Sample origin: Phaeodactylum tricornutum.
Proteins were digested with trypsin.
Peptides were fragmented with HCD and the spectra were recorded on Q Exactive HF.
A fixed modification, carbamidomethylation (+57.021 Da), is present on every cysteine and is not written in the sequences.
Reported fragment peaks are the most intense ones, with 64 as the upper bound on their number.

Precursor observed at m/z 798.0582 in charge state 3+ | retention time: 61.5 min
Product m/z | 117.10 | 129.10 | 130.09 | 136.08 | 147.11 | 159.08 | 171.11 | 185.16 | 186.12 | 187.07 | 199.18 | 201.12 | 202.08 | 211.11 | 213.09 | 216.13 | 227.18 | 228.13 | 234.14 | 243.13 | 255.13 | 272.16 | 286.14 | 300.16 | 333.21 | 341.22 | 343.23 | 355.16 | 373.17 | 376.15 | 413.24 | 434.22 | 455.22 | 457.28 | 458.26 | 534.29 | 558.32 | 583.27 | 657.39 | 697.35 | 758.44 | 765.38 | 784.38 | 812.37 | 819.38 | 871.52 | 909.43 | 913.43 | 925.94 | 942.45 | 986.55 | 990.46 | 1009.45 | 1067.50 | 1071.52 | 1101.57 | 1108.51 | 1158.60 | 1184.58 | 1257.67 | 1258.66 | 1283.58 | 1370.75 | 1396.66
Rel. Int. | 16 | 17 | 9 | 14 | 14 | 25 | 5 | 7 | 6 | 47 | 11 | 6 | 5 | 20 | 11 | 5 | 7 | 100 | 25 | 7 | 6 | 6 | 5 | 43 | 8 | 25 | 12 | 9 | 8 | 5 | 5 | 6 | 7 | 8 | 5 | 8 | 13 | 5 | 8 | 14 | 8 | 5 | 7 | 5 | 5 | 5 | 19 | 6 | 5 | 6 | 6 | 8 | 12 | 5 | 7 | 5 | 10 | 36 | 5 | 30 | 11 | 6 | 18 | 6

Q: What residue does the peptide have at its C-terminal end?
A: Lysine, symbol K.

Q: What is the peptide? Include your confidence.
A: DALLENVAIRDDGTPDYSNVSK
Conf.: high

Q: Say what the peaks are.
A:
mz,ion
129.10,y1-H2O
130.09,y1-NH3
136.08,immonium Y
147.11,y1
159.08,a2
187.07,b2
216.13,y2-H2O
234.14,y2
272.16,a3
300.16,b3
333.21,y3
376.15,internal PDY
413.24,b4
455.22,y8++
534.29,y5
697.35,y6
812.37,y7
909.43,y8
925.94,y17++
990.46,y18++
1067.50,y10